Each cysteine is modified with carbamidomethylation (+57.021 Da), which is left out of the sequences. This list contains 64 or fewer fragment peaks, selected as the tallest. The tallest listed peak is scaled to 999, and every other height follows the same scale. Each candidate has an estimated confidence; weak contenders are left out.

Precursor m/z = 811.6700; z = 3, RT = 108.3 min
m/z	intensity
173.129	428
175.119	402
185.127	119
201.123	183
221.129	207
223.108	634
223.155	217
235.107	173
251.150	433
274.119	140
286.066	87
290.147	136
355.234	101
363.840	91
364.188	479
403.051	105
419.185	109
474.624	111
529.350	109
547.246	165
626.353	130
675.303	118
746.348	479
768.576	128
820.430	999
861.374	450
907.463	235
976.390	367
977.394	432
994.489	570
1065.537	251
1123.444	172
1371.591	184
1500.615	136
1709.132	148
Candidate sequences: {"SYNQEHSQSFTFDDAQQEDR with an M+1 precursor": 0.45, "SYN(+0.98)QEHSQSFTFDDAQQEDR": 0.20, "SYNQ(+0.98)EHSQSFTFDDAQQEDR": 0.15, "SYNQEHSQ(+0.98)SFTFDDAQQEDR": 0.10}
From protein: Chaperone Ric-8A (RIC8A, Q9NPQ8) | Observed mass: 2431.988 Da (M+1 peak)
Identified fragments (best match):
  175.119 y1+
  223.108 a2+
  290.147 y2+
  419.185 y3+
  547.246 y4+
  675.303 y5+
  746.348 y6+
  861.374 y7+
  976.390 y8+
  977.394 y8+ iso1
  1123.444 y9+
  1371.591 y11+

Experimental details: Sample: Homo sapiens. Conditions of this sample: material: eutopic endometrial stromal cells; method: SILAC spike-in standard, Q Exactive LC-MS/MS. The proteins had been digested by trypsin. The fragmentation method was HCD.